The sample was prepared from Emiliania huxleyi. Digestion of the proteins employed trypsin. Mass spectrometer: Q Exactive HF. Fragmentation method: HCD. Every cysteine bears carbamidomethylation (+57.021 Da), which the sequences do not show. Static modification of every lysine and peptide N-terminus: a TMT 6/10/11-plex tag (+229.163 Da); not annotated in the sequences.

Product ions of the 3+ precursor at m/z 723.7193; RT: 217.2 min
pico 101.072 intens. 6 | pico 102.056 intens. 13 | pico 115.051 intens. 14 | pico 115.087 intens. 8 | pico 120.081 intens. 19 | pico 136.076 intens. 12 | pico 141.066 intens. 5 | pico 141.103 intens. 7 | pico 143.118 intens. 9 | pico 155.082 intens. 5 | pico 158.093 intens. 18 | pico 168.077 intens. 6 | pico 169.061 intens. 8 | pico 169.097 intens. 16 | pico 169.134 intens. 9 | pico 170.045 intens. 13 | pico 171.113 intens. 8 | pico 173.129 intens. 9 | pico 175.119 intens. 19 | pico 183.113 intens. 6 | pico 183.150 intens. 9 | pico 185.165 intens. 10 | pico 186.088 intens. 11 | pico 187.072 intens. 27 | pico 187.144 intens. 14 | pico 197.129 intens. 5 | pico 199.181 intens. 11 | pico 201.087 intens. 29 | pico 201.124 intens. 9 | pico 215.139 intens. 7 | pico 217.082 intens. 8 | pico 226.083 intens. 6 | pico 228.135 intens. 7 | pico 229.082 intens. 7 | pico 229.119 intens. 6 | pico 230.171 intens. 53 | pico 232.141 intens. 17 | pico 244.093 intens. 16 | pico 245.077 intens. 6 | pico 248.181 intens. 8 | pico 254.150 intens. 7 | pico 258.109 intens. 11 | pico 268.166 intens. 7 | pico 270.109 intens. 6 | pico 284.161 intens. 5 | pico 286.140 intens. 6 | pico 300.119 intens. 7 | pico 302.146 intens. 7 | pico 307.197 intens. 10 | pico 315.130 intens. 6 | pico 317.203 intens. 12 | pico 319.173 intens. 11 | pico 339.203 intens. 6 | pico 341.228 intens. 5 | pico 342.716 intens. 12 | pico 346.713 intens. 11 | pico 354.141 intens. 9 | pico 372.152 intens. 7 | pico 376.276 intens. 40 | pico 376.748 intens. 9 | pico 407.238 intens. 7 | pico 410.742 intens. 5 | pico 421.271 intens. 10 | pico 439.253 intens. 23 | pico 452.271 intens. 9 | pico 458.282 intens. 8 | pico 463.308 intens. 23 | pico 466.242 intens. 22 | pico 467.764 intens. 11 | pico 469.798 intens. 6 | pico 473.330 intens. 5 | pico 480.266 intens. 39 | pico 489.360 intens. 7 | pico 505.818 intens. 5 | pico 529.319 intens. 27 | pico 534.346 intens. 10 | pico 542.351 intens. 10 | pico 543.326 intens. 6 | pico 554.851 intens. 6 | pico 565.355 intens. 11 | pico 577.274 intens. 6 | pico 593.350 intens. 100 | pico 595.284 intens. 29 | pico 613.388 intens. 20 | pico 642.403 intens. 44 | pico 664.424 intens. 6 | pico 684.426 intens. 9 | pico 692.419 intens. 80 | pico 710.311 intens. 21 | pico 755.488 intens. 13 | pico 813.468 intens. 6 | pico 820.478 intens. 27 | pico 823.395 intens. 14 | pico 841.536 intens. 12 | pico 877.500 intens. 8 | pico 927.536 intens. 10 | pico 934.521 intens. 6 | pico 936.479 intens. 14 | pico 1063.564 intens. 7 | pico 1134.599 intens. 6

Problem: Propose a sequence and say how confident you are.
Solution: SYLVQGGEAVIIDEFSGR - 0.99

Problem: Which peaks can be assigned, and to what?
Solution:
y1	175.119
y2	232.141
y3	319.173
y4	466.242
y5	595.284
y6	710.311
y7	823.395
y8	936.479
b1	317.203
b2	480.266
b3	593.350
b4	692.419
b5	820.478
b6	877.500
b7	934.521
b8	1063.564
b9	1134.599
y1-NH3	158.093
y3-NH3	302.146
y5-H2O	577.274
a2	452.271
a3	565.355
a4	664.424
internal GGE-H2O	226.083
internal GGE	244.093
internal GEA	258.109
internal GGEA	315.130
internal QGGE	372.152
Imm-Q	101.072
Imm-E	102.056
Imm-F	120.081
Imm-Y	136.076
tag ion	230.171

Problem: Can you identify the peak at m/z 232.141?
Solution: Identity of m/z 232.141: y2 - the last 2 residues (GR), charge 1+.

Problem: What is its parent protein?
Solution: Protein translocase subunit SecA (EHUX00137_LOCUS13888, A0A7S3S5G9), residues 385 to 402; number of other genes with the same peptide: 4.

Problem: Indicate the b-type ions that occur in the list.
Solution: b1, b2, b3, b4, b5, b6, b7, b8 and b9.

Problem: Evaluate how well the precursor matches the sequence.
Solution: That is an error of +2.0 ppm, since the calculated m/z is 723.7178.